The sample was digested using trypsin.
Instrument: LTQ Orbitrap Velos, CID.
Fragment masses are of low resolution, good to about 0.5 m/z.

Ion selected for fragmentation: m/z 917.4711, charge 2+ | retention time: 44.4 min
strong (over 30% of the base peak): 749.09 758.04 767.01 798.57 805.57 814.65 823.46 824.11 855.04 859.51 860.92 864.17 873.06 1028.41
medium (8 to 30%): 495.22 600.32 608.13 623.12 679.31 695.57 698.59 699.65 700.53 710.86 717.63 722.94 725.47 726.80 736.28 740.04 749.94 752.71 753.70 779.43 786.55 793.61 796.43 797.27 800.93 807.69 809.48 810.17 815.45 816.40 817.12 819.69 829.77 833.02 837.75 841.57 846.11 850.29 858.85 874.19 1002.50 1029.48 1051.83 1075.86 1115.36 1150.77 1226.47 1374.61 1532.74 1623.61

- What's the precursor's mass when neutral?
  In daltons, 1832.928, from (m/z − 1.00728) × 2.

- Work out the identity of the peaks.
  1226.47 = y(12) | 1623.61 = y(15) +PNW | 860.92 = y(16)^2 +P | 608.13 = b(5) | 736.28 = b(6) +K | 1028.41 = b(8) +YE | 1115.36 = b(9) +S | 1374.61 = b(12) +STA | 1532.74 = b(14) +SA | 767.01 = b(14)^2 | 823.46 = b(15)^2 +L | 873.06 = b(16)^2 +V | 1029.48 = b(8)+i

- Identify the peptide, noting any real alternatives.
  #1 LPPNWKYESSTASALVA, probability 99%

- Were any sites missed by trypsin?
  The number of missed sites is 1: after K6.

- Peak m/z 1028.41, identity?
  What appears at m/z 1028.41 is b(8), namely the first 8 residues (LPPNWKYE), charge 1+.